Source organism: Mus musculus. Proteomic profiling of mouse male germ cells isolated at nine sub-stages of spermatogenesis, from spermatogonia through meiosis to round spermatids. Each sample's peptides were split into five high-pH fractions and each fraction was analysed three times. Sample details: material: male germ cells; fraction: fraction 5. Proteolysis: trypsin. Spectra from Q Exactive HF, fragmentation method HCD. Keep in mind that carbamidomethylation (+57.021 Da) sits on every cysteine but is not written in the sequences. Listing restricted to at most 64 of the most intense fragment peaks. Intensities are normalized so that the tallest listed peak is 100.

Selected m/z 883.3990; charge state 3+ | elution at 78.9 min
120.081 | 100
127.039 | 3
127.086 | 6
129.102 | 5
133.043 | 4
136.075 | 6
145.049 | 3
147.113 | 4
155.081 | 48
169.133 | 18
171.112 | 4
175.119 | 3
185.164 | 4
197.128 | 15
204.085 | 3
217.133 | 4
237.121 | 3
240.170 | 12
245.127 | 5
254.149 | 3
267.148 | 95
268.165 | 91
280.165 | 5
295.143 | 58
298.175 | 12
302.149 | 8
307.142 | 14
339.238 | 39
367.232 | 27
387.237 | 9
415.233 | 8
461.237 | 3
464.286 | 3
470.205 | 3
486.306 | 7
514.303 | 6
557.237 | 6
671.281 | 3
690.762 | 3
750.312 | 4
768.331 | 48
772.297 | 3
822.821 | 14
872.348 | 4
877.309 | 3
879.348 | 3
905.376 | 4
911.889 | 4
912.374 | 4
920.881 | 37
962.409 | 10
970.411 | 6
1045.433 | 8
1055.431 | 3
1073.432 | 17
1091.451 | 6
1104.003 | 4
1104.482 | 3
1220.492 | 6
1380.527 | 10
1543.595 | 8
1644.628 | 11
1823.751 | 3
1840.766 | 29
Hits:
1. FFFPGLVPVTYCEEGHPNSYCK [99%]
Modifications: only the fixed ones
Chemical formula: C123H170N28O34S2
Precursor error: -4.7 ppm
Explained intensity: 87%
Cleavages seen: 18 of 21
From protein: Transmembrane 9 superfamily member (Tm9sf5, A2AFI6)
Position in protein: 44-65
Measured neutral mass: 2647.175 Da
Peptide ends: one end was not made by the enzyme
Interpreted peaks:
| m/z | ion |
|---|---|
| 147.113 | y1 +K |
| 307.142 | y2 +C |
| 470.205 | y3 +Y |
| 557.237 | y4 +S |
| 671.281 | y5 +N |
| 768.331 | y6 +P |
| 905.376 | y7 +H |
| 962.409 | y8 +G |
| 1091.451 | y9 +E |
| 1220.492 | y10 +E |
| 1380.527 | y11 +C |
| 690.762 | y11²⁺ |
| 1543.595 | y12 +Y |
| 772.297 | y12²⁺ |
| 1644.628 | y13 +T |
| 822.821 | y13²⁺ |
| 872.348 | y14²⁺ +V |
| 1840.766 | y15 +P |
| 920.881 | y15²⁺ |
| 970.411 | y16²⁺ +V |
| 1104.003 | y19²⁺ +PGL |
| 295.143 | b2 +FF |
| 129.102 | y1-H2O |
| 750.312 | y6-H2O |
| 1073.432 | y9-H2O |
| 1823.751 | y15-NH3 |
| 911.889 | y15-H2O²⁺ |
| 912.374 | y15-NH3²⁺ |
| 267.148 | a2 |
| 127.086 | int(PG-CO) |
| 155.081 | int(PG) |
| 169.133 | int(VP-CO) |
| 171.112 | int(GL) |
| 197.128 | int(VP) |
| 217.133 | int(FP-CO) |
| 245.127 | int(FP) |
| 268.165 | int(PGL) |
| 280.165 | int(PVT-H2O) |
| 298.175 | int(PVT) |
| 302.149 | int(FPG) |
| 367.232 | int(PGLV) |
| 415.233 | int(FPGL) |
| 461.237 | int(PVTY) |
| 464.286 | int(PGLVP) |
| 120.081 | Imm-F |
| 133.043 | Imm-C(cam) |
| 136.075 | Imm-Y |